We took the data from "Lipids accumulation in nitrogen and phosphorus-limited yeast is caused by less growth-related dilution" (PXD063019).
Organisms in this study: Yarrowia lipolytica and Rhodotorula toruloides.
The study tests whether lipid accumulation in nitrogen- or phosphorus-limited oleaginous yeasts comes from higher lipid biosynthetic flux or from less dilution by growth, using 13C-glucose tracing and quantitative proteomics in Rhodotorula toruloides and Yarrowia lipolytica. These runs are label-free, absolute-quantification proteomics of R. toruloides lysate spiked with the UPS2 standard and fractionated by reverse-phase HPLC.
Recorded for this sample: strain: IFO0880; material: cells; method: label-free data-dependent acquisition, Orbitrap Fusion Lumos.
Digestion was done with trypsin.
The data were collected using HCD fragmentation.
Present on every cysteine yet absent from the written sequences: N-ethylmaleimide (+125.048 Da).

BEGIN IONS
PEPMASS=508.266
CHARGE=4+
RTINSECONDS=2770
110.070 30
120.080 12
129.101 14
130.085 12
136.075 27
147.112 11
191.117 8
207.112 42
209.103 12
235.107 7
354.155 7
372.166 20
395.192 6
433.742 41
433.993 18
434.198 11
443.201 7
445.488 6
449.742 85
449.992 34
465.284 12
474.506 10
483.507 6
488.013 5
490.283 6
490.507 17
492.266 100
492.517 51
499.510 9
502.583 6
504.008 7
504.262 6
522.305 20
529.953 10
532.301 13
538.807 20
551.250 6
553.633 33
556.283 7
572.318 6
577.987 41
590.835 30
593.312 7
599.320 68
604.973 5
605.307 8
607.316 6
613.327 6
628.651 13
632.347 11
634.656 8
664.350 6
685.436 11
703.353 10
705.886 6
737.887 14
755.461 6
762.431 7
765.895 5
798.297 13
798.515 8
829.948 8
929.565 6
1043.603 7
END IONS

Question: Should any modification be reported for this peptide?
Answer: Yes, this peptide has oxidation on M7.

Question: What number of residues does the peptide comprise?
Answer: Number of residues: 17.

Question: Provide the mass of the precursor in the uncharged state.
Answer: 2029.035 Da, from (m/z − 1.00728) × 4.

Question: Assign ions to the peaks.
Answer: 147.112 (y1 +K), 685.436 (y6), 798.515 (y7 +L), 929.565 (y8 +M), 465.284 (y8(2+)), 1043.603 (y9 +N), 522.305 (y9(2+)), 590.835 (y10(2+) +H), 664.350 (y11(2+) +M[+15.9949]), 737.887 (y12(2+) +F), 529.953 (y13(3+) +L), 829.948 (y14(2+) +A), 553.633 (y14(3+)), 599.320 (y15(3+) +H), 449.742 (y15(4+)), 490.507 (y16(4+) +Y), 235.107 (b2 +AY), 372.166 (b3 +H), 443.201 (b4 +A), 556.283 (b5 +L), 703.353 (b6 +F), 551.250 (b9(2+) +M[+15.9949]HN), 604.973 (b15(3+)), 628.651 (b16(3+) +A), 129.101 (y1-18), 130.085 (y1-17), 705.886 (y12-64(2+)), 354.155 (b3-18), 207.112 (a2), 492.266 (p-64(4+)), 504.008 (p-17(4+)), 209.103 (int HA), 110.070 (imm H), 120.080 (imm F), 136.075 (imm Y), 449.992 (y15(4+) iso1), 492.517 (p-64(4+) iso1), 504.262 (p-17(4+) iso1), 605.307 (b15(3+) iso1)

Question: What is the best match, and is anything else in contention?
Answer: AYHALFM[+15.9949]HNMLIRPTAK (prob. 0.99)